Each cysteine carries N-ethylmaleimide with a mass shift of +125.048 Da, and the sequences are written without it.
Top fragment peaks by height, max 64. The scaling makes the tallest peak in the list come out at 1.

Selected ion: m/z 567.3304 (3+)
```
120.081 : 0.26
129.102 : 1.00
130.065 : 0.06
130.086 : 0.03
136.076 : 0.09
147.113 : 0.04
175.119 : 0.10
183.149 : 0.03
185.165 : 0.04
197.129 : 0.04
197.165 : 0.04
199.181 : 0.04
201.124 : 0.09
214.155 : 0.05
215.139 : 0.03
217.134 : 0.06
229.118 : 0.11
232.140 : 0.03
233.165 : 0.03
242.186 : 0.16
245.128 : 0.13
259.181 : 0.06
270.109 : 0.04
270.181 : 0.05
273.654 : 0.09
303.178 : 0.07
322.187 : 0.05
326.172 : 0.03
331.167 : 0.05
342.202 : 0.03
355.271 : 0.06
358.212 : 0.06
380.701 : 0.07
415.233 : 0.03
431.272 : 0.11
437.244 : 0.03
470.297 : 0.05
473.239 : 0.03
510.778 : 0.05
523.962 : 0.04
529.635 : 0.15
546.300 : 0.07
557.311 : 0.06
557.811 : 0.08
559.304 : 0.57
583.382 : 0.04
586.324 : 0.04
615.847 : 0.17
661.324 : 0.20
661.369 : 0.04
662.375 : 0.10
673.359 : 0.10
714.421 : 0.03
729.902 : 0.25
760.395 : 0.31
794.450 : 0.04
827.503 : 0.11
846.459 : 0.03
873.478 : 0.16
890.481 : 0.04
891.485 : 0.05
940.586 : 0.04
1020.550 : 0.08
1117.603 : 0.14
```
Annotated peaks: 120.081: F immonium, 175.119: y1+, 201.124: LD-CO internal, 217.134: PF-CO internal, 229.118: LD internal, 232.140: y2+, 242.186: b2+, 245.128: PF internal, 273.654: y5++, 303.178: y3+, 326.172: DLP internal, 331.167: y6++, 342.202: LDL internal, 355.271: b3+, 358.212: LPF internal, 380.701: y7++, 431.272: y4+, 437.244: y8++, 470.297: b4+, 473.239: DLPF internal, 510.778: y9++, 529.635: y14+++, 546.300: y5+, 559.304: y10++, 583.382: b5+, 615.847: y11++, 661.324: y6+, 673.359: y12++, 729.902: y13++, 760.395: y7+, 827.503: b7+, 873.478: y8+, 940.586: b8+, 1020.550: y9+, 1117.603: y10+
Peptide matches:
* LKLDLPFIVDDKAGR	0.99
Modifications: none | Molecular formula: C78H130N20O22 | Monoisotopic mass: 1698.9669 Da | Precursor error: +1.5 ppm | Matched intensity: 64% | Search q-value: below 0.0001 | Species: Drosophila melanogaster | Order not fixed by the main ion series: none

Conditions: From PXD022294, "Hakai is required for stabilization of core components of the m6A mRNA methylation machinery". The sample is from Drosophila melanogaster. Sample conditions: strain: S2R+; material: cells; genotype: control knockdown (lacZ dsRNA). The enzyme used for digestion was trypsin. The measurements used Q Exactive Plus as the mass spectrometer and HCD for fragmentation.